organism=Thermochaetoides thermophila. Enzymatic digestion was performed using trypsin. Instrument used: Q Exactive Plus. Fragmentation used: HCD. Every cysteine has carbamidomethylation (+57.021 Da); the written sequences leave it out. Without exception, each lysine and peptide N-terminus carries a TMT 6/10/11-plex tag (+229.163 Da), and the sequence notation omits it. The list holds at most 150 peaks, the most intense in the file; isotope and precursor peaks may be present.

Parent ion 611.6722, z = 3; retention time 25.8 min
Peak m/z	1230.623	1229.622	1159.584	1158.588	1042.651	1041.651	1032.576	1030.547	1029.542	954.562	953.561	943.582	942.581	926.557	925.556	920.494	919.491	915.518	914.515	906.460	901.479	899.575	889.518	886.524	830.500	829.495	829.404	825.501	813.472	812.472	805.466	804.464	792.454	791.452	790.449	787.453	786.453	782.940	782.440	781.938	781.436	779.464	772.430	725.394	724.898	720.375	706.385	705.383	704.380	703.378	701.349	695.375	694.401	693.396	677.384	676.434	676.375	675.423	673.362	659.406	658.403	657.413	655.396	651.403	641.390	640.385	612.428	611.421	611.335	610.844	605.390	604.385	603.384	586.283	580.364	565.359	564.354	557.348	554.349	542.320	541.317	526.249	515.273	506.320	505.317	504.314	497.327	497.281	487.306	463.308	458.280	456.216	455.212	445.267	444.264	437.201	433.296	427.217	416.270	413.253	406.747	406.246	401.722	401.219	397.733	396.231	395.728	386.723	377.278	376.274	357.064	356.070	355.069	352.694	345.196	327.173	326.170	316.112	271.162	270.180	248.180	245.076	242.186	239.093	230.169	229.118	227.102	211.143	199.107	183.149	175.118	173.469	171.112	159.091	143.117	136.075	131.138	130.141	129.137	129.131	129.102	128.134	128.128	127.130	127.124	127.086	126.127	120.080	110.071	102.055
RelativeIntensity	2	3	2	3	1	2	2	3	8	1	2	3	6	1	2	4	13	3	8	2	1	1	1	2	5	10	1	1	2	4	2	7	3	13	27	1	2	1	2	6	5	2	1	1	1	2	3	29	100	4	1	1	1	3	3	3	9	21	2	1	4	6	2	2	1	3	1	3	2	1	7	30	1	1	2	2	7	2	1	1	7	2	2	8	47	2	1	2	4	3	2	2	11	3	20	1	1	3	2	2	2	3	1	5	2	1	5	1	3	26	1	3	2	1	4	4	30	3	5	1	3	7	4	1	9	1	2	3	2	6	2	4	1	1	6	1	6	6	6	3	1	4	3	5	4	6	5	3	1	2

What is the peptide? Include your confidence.
DVPYPLDEAVEK (confidence 99%)

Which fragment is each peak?
* 376.274 = y1
* 505.317 = y2
* 604.385 = y3
* 675.423 = y4
* 804.464 = y5
* 919.491 = y6
* 1032.576 = y7
* 695.375 = y10^2
* 345.196 = b1
* 444.264 = b2
* 541.317 = b3
* 704.380 = b4
* 914.515 = b6
* 1029.542 = b7
* 1158.588 = b8
* 1229.622 = b9
* 487.306 = y2-H2O
* 657.413 = y4-H2O
* 786.453 = y5-H2O
* 901.479 = y6-H2O
* 416.270 = a2
* 886.524 = a6
* 143.117 = int AV-CO
* 171.112 = int AV
* 183.149 = int PL-CO
* 211.143 = int PL
* 229.118 = int LD
* 245.076 = int DE
* 316.112 = int DEA
* 326.170 = int PLD
* 455.212 = int PLDE
* 526.249 = int PLDEA
* 586.283 = int PYPLD
* 102.055 = E immonium
* 136.075 = Y immonium
* 230.169 = tag ion
* 126.127 = reporter ion
* 127.124 = reporter ion
* 127.130 = reporter ion
* 128.128 = reporter ion
* 128.134 = reporter ion
* 129.131 = reporter ion
* 129.137 = reporter ion
* 130.141 = reporter ion
* 131.138 = reporter ion
* 327.173 = int PLD M+1
* 377.278 = y1 M+1
* 445.267 = b2 M+1
* 456.216 = int PLDE M+1
* 506.320 = y2 M+1
* 542.320 = b3 M+1
* 605.390 = y3 M+1
* 705.383 = b4 M+1
* 706.385 = b4 M+2
* 787.453 = y5-H2O M+1
* 805.466 = y5 M+1
* 915.518 = b6 M+1
* 920.494 = y6 M+1
* 1030.547 = b7 M+1
* 1159.584 = b8 M+1
* 1230.623 = b9 M+1

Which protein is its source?
threonine--tRNA ligase (CTHT_0048800, G0SB41, Chaetomium thermophilum), residues 747 to 758.

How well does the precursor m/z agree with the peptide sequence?
m/z (calc) = 611.6731; error = -1.4 ppm.

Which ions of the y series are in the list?
y1, y2, y3, y4, y5, y6, y7 and y10.